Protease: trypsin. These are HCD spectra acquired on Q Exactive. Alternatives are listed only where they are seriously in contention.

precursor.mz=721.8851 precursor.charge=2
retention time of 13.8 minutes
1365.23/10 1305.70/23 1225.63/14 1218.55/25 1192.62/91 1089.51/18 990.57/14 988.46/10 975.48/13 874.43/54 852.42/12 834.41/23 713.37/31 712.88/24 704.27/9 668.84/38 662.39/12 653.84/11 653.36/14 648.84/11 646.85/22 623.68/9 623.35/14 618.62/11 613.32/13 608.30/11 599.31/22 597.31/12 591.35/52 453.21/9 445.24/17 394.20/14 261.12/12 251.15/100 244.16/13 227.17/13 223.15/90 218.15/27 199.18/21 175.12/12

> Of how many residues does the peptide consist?
Peptide length = 13 residues.

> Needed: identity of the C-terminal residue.
Lysine, written K.

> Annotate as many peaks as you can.
218.15 y2, 223.15 a2, 251.15 b2, 261.12 int(PY), 445.24 int(APYI), 453.21 b4, 591.35 y5, 613.32 b11²⁺, 648.84 b12²⁺, 653.36 y12²⁺, 662.39 y6, 712.88 precursor-H2O²⁺, 713.37 precursor-NH3²⁺, 834.41 b8-H2O, 852.42 b8, 990.57 y9, 1192.62 y11, 1225.63 b11, 1305.70 y12

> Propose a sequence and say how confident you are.
HLSDAEKAPYIAK
Conf.: very high, 99%
Other possibilities: none